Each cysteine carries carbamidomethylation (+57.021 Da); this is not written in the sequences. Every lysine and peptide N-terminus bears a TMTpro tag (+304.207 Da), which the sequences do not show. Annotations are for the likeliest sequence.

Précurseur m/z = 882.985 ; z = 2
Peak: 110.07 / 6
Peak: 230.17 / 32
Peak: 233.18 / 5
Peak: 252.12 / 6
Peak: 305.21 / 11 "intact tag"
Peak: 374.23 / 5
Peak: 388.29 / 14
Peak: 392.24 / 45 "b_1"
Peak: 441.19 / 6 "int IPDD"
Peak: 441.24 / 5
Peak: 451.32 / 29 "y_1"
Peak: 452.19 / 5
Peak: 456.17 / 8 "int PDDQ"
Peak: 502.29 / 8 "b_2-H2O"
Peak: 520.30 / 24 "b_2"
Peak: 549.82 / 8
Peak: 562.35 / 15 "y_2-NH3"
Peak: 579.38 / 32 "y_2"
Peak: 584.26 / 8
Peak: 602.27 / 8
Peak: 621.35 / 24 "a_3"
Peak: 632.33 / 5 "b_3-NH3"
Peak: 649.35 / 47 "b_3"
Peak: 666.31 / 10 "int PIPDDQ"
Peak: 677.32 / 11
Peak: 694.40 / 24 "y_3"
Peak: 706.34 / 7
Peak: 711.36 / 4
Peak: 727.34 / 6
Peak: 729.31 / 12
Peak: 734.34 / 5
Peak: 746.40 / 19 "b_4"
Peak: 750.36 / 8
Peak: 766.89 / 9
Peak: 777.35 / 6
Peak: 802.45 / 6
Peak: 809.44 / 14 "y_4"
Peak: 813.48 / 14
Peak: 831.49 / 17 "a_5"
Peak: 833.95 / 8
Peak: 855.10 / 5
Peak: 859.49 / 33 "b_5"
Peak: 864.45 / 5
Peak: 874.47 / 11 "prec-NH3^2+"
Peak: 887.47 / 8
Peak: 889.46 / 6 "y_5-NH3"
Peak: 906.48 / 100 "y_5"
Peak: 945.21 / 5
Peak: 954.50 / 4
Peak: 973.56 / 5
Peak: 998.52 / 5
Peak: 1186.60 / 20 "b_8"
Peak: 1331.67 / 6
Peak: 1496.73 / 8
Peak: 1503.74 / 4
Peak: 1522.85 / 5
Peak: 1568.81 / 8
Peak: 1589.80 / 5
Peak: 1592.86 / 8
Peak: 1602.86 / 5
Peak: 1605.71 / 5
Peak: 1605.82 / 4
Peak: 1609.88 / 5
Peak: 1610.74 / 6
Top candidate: SQEPIPDDQK, probability 0.99
Elemental formula: C64[13C]14H127N15[15N]4O26
Explained intensity: 62%
Bonds covered: 9 of 9
Protein match: Protein LYRIC (MTDH, Q86UE4)
Location: 415-424
Species: Homo sapiens
Residues the ladder does not order: none

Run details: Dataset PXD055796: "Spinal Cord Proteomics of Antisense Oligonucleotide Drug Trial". In terms of species, the sample is from Homo sapiens. Recorded for this sample: run type: fraction series; material: spinal cord tissue; extract: high-pH reversed-phase peptide fraction; fraction: 43. Protease for the digest: trypsin. Which instrument and fragmentation? Orbitrap Astral and HCD.